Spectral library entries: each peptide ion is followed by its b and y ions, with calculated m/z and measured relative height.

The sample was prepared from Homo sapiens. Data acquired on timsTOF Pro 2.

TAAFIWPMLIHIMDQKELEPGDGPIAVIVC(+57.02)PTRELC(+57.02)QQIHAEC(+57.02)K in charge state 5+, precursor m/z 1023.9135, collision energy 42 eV
[244.129, 53%] [b3]
[307.143, 43%] [y2]
[391.198, 46%] [b4]
[504.282, 65%] [b5]
[507.223, 41%] [y4]
[641.344, 44%] [b11^2+]
[644.282, 100%] [y5]
[690.361, 73%] [b6]
[787.414, 41%] [b7]
[965.440, 33%] [y15^2+]
[1014.974, 51%] [y16^2+]
[1031.538, 57%] [b9]
[1071.516, 5%] [y17^2+]
[1121.051, 78%] [y18^2+]
[1134.581, 17%] [b19^2+]
[1144.622, 11%] [b10]
[1183.108, 21%] [b20^2+]
[1213.111, 55%] [y20^2+]
[1290.148, 45%] [y22^2+]
[1424.699, 53%] [y25^2+]
[1489.220, 33%] [y26^2+]

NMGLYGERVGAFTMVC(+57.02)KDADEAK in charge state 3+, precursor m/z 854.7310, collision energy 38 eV
[246.091, 25%] [b2]
[303.112, 24%] [b3]
[347.193, 60%] [y3]
[416.196, 49%] [b4]
[518.242, 72%] [y9^2+]
[533.257, 28%] [y5]
[574.779, 89%] [b11^2+]
[583.763, 81%] [y10^2+]
[634.286, 70%] [y11^2+]
[648.314, 100%] [b12^2+]
[698.838, 77%] [b13^2+]
[764.358, 99%] [b14^2+]
[776.378, 16%] [y7]
[821.384, 18%] [y15^2+]
[921.425, 43%] [b8]
[936.409, 25%] [y8]
[957.955, 53%] [b17^2+]
[992.467, 44%] [y18^2+]
[1015.468, 11%] [b18^2+]
[1035.478, 37%] [y9]
[1073.998, 42%] [y19^2+]
[1148.552, 41%] [b11]
[1159.051, 47%] [y21^2+]
[1166.518, 20%] [y10]
[1173.022, 46%] [b21^2+]
[1267.566, 29%] [y11]
[1527.708, 5%] [b14]

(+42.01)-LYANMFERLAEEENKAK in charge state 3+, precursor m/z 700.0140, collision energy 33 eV
[424.211, 26%] [y7^2+]
[589.330, 15%] [y5]
[594.323, 19%] [y10^2+]
[658.844, 23%] [y11^2+]
[718.373, 30%] [y6]
[732.378, 22%] [y12^2+]
[797.898, 27%] [y13^2+]
[847.416, 24%] [y7]
[854.920, 29%] [y14^2+]
[890.438, 100%] [y15^2+]
[918.453, 7%] [y8]
[971.970, 61%] [y16^2+]
[1031.537, 12%] [y9]

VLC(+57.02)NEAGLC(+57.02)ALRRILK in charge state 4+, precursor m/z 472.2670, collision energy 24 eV
[373.190, 18%] [b3]
[435.306, 30%] [y7^2+]
[487.233, 17%] [b4]
[515.321, 33%] [y8^2+]
[571.863, 26%] [y9^2+]
[600.374, 100%] [y10^2+]
[616.276, 18%] [b5]
[635.892, 39%] [y11^2+]
[700.414, 41%] [y12^2+]
[744.334, 14%] [b7]
[757.390, 18%] [b13^2+]
[757.435, 26%] [y13^2+]
[837.451, 16%] [y14^2+]

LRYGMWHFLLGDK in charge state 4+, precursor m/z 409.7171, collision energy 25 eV
[319.161, 27%] [y3]
[432.245, 100%] [y4]
[472.732, 71%] [b7^2+]
[490.277, 23%] [b4]
[545.329, 50%] [y5]
[546.266, 65%] [b8^2+]
[602.808, 72%] [b9^2+]
[621.318, 76%] [b5]
[692.398, 54%] [y6]
[807.397, 40%] [b6]
[829.457, 44%] [y7]
[944.456, 54%] [b7]

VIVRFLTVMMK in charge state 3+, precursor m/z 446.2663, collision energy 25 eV
[409.194, 42%] [y3]
[468.329, 24%] [b4]
[508.262, 23%] [y4]
[513.285, 33%] [y8^2+]
[562.820, 100%] [y9^2+]
[609.310, 11%] [y5]
[615.398, 10%] [b5]
[619.362, 76%] [y10^2+]
[722.394, 19%] [y6]
[728.482, 21%] [b6]
[829.529, 18%] [b7]